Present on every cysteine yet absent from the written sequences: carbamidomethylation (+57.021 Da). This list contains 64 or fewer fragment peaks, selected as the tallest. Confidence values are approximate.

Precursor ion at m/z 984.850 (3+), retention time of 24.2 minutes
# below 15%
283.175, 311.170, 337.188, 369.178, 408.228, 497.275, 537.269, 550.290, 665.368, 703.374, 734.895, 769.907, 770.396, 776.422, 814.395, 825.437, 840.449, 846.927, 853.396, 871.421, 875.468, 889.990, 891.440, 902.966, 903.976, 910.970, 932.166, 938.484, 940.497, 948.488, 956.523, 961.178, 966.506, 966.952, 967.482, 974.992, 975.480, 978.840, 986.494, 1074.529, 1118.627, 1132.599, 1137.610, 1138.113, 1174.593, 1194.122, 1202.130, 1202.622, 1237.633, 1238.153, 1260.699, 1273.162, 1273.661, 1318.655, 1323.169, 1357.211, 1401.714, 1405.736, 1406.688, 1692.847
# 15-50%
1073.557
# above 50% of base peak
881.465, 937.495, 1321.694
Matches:
- AAPAPAAEKPVEKPGHQVTSPFVGTFYR, probability 99%
Chemical formula: C136H206N36O38 | Calculated mass: 2951.5294 Da | Bond coverage: 15 of 27 | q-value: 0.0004 | Neutral mass: 2951.528 Da | Specificity: one end was not made by the enzyme | Order taken from the database: K9-V11, P14-H16, P21-R28
Fragment matches: 937.495 (y(26)+++) | 881.465 (b(18)-NH3++) | 1321.694 (y(24)++) | 1073.557 (y(9)) | 1138.113 (y(20)++ 13C) | 1273.661 (y(11)) | 1174.593 (y(10)) | 846.927 (y(15)++) | 966.506 (y(17)-H2O++) | 311.170 (b(4)) | 986.494 (y(8)) | 1202.622 (y(21)++ 13C) | 1137.610 (y(20)++) | 1401.714 (y(12)) | 497.275 (internal PAAEK) | 1357.211 (y(25)++) | 1405.736 (y(26)++) | 840.449 (b(17)++) | 975.480 (y(17)++) | 369.178 (internal PAAE) | 1692.847 (y(15)) | 889.990 (b(18)++) | 1237.633 (y(22)++) | 537.269 (y(9)++) | 1273.162 (y(23)++) | 1202.130 (y(21)++) | 776.422 (b(16)++) | 408.228 (b(5)) | 940.497 (b(19)++) | 910.970 (y(16)++) | 283.175 (a(4)) | 1260.699 (b(13)) | 337.188 (internal APAP) | 978.840 (precursor-H2O+++) | 1132.599 (b(12)) | 550.290 (b(7))

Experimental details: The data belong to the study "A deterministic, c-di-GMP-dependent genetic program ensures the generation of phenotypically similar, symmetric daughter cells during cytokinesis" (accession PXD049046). Sample: Myxococcus xanthus. Experimental condition: material: cells; treatment: biotin 100 µM and cephalexin 35 µg/ml; time: 4 h; medium: 1% CTT liquid medium; extract: streptavidin enrichment of biotinylated proteins, on-bead tryptic digest. Peptides were generated by digestion with trypsin. Instrument: Orbitrap Exploris 480; fragmentation: HCD.